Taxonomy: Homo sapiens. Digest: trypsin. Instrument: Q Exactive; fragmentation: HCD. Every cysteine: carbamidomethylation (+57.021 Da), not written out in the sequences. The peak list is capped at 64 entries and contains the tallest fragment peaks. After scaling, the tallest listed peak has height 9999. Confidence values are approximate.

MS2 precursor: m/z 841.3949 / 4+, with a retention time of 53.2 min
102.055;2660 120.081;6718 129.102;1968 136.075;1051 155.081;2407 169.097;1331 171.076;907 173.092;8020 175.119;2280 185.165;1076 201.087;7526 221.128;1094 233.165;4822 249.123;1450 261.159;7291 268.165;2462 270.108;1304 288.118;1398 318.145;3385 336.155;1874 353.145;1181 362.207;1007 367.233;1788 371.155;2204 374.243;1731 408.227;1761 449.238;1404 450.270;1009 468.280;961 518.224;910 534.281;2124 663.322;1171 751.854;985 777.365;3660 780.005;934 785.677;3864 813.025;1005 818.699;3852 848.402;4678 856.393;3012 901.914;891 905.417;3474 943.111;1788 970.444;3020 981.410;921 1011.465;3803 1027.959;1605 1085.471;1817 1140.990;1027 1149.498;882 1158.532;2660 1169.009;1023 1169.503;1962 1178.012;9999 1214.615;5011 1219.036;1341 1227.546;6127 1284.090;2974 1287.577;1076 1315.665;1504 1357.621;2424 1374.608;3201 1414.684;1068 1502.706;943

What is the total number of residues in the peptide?
28 residues long.

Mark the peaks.
ion	m/z
Imm-E	102.055
Imm-F	120.081
Imm-Y	136.075
a2	173.092
y1	175.119
b2	201.087
int(TF-CO)	221.128
int(FL-CO)	233.165
int(TF)	249.123
int(FL)	261.159
b3-H2O	270.108
b3	288.118
int(STF-H2O)	318.145
int(STF)	336.155
int(TFL)	362.207
b4-H2O	371.155
int(LFL)	374.243
int(FLF)	408.227
int(STFL)	449.238
b5-H2O	518.224
y4	534.281
y5	663.322
y12++	751.854
y6	777.365
y19+++	785.677
y20+++	818.699
y7	848.402
y21+++	856.393
y14++	901.914
y22+++	905.417
y23+++	943.111
y15++	970.444
y8	1011.465
y16++	1027.959
y17++	1085.471
y18-NH3++	1140.990
y18++	1149.498
y9	1158.532
y19-H2O++	1169.009
y19-NH3++	1169.503
y19++	1178.012
y20-NH3++	1219.036
y20++	1227.546
y21++	1284.090
y10	1287.577
y22++	1357.621
y11	1374.608
y12	1502.706

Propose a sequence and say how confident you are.
AESTFLFLVGQDDHNWKSEFYANEACKR (prob. 99%)

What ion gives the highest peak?
m/z: 1178.012 | Ion: y19++ | Description: the last 19 residues (GQDDHNWKSEFYANEACKR), charge 2+